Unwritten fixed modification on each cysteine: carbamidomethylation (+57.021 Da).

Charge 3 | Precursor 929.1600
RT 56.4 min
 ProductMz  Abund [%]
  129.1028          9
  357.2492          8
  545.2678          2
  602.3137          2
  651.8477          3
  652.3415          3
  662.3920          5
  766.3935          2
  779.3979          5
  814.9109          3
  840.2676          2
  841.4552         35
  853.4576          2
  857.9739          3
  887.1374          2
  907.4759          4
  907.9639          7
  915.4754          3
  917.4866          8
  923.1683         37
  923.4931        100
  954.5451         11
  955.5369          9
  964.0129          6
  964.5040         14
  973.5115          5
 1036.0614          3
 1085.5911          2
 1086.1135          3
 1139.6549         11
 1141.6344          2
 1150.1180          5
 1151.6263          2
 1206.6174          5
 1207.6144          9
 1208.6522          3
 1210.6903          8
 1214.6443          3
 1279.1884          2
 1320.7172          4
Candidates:
1. QTKEEVLKDFEDLAGKLPWSNPLK - 99%
Chemical formula: C127H201N31O39 | Error: -4.2 ppm | Protein match: tRNA (guanine(6)-N(2))-methyltransferase THUMP3 (THUMPD3, Q9BV44)
Annotated peaks:
- 129.1028: y1-H2O
- 357.2492: y3
- 662.3920: y12^2
- 779.3979: b13-H2O^2
- 814.9109: b14-H2O^2
- 841.4552: y7
- 907.4759: b16-H2O^2
- 907.9639: b16-NH3^2
- 915.4754: y16^2
- 923.1683: precursor-H2O^3
- 923.4931: precursor-NH3^3
- 954.5451: y8
- 964.0129: b17-H2O^2
- 964.5040: b17-NH3^2
- 1036.0614: y18^2
- 1085.5911: y19^2
- 1139.6549: y10
- 1150.1180: y20^2
- 1206.6174: b21-NH3^2
- 1210.6903: y11
- 1214.6443: y21^2

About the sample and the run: The analysed material came from Homo sapiens. Digestion was done with trypsin. Acquired with HCD fragmentation.